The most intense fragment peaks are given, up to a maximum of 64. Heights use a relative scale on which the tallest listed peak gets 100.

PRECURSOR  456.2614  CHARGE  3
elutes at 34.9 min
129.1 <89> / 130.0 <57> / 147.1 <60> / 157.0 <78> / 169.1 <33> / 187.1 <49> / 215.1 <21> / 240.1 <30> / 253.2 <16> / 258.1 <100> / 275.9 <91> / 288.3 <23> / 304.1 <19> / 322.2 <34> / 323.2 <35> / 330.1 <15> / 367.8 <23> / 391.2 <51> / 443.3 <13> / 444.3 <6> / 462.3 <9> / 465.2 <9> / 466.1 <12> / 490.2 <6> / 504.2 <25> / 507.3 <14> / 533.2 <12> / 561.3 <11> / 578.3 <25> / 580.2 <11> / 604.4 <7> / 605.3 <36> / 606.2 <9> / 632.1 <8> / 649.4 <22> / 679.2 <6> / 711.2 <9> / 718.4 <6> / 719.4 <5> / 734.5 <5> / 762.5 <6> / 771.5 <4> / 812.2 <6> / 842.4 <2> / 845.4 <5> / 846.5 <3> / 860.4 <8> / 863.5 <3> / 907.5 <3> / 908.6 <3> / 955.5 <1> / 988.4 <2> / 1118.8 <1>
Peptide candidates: {"ALHK(+57.02)AALTIDEK": 0.70, "(+57.02)-ALHKAALTIDEK": 0.10, "ALH(+57.02)KAALTIDEK": 0.05}
Protein: Alpha-1-antiproteinase (SERPINA1, P34955) | Position in protein: 354-365 | Species: Bos taurus | Neutral mass: 1365.762 Da
Identified fragments for the first candidate:
ion	m/z
y1-18	129.1
y1	147.1
a2	157.0
y2-18	258.1
y2	275.9
b3-18	304.1
b3	322.2
y3	391.2
b4-17	490.2
y4	504.2
b4	507.3
b5-17	561.3
b5	578.3
y5	605.3
y5 iso1	606.2
b6	649.4
y6	718.4
b7	762.5
y8-18	842.4
b8-18	845.4
b8-18 iso1	846.5
y8	860.4
b8	863.5

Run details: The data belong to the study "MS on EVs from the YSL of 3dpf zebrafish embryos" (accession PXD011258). Taxon: Danio rerio. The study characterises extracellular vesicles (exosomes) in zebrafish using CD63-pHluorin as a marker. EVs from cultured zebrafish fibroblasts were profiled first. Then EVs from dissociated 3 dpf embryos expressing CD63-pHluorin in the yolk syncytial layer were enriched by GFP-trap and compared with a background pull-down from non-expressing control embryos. The digestion used trypsin. Peptides were fragmented with HCD and the spectra were recorded on LTQ Orbitrap. Low-resolution MS/MS; allow 0.5 m/z on fragment masses.